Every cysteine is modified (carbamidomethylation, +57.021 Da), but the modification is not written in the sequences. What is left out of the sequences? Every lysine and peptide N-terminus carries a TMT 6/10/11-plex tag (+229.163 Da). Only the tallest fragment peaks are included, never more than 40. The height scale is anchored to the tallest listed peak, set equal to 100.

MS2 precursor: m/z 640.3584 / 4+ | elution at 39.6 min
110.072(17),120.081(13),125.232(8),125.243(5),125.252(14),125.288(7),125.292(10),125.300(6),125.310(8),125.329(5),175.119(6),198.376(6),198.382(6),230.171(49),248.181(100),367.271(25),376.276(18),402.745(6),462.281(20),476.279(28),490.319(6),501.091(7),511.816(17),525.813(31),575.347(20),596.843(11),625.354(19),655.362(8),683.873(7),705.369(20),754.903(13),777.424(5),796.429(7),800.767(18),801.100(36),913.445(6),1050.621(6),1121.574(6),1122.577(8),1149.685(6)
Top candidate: KCGFVVCGPCSDKK (0.99)
Mods: only the fixed ones
Theoretical neutral mass: 2557.3990 Da
Precursor error: +2.1 ppm
Explained intensity: 47%
Cleavages seen: 8 of 13
Residues the ladder does not order: K1-G3, P9-D12
Explained peaks: {"F immonium": 120.081, "cleaved tag": 230.171, "y2^2": 367.271, "y1": 376.276, "b3^2": 402.745, "b4^2": 476.279, "b5^2": 525.813, "b6^2": 575.347, "y6^2": 596.843, "y7^2": 625.354, "b7^2": 655.362, "b8^2": 683.873, "y8^2": 705.369, "y9^2": 754.903, "b12^2": 913.445, "b5": 1050.621, "b6": 1149.685}

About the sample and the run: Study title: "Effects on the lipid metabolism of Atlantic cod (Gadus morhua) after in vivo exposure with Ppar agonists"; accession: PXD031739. The analysed material came from Gadus morhua. Sample conditions: material: liver. Digestion enzyme: trypsin. Precursors were fragmented using HCD; instrument: Q Exactive.